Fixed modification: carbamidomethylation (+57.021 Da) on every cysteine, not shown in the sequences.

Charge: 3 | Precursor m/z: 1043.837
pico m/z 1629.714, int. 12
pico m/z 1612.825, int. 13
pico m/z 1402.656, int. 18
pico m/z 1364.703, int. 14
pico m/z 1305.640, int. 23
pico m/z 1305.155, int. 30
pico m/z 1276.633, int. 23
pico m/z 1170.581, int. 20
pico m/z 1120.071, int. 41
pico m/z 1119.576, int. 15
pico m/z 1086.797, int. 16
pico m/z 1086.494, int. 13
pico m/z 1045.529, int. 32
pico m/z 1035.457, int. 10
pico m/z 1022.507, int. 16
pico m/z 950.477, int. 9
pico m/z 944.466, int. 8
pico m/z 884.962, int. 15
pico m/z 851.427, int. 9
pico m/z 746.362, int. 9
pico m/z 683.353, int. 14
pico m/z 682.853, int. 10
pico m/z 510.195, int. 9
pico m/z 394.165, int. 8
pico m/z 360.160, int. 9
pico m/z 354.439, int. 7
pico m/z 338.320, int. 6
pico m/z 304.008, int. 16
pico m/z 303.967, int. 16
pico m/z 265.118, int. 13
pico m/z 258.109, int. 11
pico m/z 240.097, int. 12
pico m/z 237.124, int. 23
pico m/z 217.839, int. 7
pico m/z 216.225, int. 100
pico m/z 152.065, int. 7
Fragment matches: 1170.581 [y9], 1364.703 [y11], 682.853 [y11^2], 884.962 [y15^2], 1119.576 [y20^2], 265.118 [b2], 394.165 [b3], 237.124 [a2], 683.353 [y11^2 iso1]
Potential peptides:
* TYEQGPDTPVSADAPVHPPVLEQHPYER, probability 60%
Precursor neutral mass: 3128.489 Da

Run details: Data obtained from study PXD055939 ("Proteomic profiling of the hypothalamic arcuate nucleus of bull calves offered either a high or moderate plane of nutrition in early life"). The sample is from Bos taurus. Proteins were digested with trypsin. Mass spectrometer Q Exactive HF, fragmentation HCD.